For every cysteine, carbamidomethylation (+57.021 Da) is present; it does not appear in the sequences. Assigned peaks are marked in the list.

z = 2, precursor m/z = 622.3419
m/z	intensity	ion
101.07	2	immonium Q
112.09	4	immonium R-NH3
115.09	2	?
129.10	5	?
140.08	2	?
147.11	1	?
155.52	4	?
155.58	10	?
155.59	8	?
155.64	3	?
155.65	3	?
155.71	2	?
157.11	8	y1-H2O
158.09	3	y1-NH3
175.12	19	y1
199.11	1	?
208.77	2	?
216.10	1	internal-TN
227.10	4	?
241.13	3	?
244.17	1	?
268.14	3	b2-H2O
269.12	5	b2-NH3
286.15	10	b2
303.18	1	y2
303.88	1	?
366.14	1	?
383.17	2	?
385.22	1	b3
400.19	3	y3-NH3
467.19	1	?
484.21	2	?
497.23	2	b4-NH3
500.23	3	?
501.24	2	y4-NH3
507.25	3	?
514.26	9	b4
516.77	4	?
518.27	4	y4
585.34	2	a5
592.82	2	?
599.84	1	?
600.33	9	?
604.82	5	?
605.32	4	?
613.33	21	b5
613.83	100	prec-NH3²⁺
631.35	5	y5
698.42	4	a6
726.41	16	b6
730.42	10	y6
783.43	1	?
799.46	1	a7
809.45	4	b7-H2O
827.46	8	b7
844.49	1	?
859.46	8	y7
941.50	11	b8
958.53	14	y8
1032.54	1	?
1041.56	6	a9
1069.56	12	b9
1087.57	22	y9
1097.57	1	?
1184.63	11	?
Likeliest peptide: RQ[Deamidated]VEVLTNQR
Assignment confidence: 99%
Modifications: deamidation on Q2; Formula: C51H90N18O18; Intensity explained: 75%; Bond coverage: 9 of 9; Organism: Homo sapiens; Precursor neutral mass: 1242.669 Da; Residues whose order the peaks leave open: none

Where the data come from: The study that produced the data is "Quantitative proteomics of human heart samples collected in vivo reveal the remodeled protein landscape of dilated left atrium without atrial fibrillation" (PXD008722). organism=Homo sapiens. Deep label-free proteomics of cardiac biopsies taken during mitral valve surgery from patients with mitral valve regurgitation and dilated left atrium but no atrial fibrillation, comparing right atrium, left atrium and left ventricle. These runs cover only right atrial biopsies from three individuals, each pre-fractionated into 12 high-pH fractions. Experimental condition: material: right atrium biopsy; clinical group: mitral valve regurgitation; fraction: 7. The enzyme used for digestion was trypsin. Recorded with HCD fragmentation (instrument: Q Exactive).